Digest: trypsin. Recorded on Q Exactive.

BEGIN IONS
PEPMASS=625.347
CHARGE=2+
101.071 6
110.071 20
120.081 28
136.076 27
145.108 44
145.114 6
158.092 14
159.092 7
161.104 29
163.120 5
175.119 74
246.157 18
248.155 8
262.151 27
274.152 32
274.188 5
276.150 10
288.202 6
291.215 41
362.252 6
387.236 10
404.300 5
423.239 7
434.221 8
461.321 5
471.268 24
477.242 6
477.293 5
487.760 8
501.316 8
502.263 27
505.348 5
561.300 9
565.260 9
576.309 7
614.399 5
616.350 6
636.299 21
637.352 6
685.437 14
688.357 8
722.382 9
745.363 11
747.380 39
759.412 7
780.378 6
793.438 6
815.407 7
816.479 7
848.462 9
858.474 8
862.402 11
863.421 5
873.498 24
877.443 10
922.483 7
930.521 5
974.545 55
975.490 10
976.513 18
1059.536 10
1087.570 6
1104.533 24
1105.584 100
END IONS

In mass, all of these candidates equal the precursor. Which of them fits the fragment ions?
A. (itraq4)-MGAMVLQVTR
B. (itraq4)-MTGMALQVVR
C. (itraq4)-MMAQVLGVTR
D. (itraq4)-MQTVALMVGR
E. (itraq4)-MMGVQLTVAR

Choose B, (itraq4)-MTGMALQVVR. Counting the matched b and y ions gives 3 for A, 14 for B, 3 for C, 3 for D and 4 for E.

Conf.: 99%
Fragment annotation: y1 at 175.12, y9 at 974.55, cleaved tag at 145.11, y8 at 873.50, b5 at 636.30, b8 at 976.51, y6 at 685.44, y1-NH3 at 158.09, b7 at 877.44, b1 at 276.15, b4 at 565.26, a1 at 248.16, y4 at 501.32, b3 at 434.22, y7 at 816.48, prec-H2O^2 at 616.35, Q immonium at 101.07, y5 at 614.40, y2 at 274.19